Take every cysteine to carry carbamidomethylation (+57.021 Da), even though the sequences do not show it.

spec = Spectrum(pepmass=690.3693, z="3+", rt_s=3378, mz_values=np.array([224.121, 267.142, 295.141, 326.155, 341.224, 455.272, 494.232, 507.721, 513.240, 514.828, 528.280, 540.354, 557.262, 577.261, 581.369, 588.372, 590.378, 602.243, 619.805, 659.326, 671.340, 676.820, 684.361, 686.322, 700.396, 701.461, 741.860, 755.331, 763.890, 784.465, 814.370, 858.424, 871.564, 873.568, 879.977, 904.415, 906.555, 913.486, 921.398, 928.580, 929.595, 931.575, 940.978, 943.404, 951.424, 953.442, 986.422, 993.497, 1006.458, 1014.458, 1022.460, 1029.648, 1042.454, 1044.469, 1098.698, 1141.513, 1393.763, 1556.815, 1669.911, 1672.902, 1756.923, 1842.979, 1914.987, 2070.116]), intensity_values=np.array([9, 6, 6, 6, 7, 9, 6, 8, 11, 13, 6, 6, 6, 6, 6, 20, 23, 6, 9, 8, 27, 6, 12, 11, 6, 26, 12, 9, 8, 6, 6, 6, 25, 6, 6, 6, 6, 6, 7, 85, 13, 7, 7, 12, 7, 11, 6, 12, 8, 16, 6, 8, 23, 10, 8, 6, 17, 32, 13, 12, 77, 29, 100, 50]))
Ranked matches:
#1 GPASSLYGSEAVGGLINIITK plus a sodium ion in place of a proton (+21.982 Da), site not determined: highly likely
Fragment matches:
- 588.372: y5
- 701.461: y6
- 871.564: y8
- 928.580: y9
- 1098.698: y11
- 1393.763: y14
- 1556.815: y15
- 1669.911: y16
- 1756.923: y17
- 1914.987: y19
- 1042.454: b11
- 1141.513: b12
- 913.486: y18-H2O 2+
- 295.141: b4-H2O
- 684.361: prec-H2O 3+

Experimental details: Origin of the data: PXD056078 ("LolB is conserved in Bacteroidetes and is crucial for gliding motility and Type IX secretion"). The sample analysed here came from Flavobacterium johnsoniae. The digesting enzyme was trypsin. Instrument | timsTOF Pro.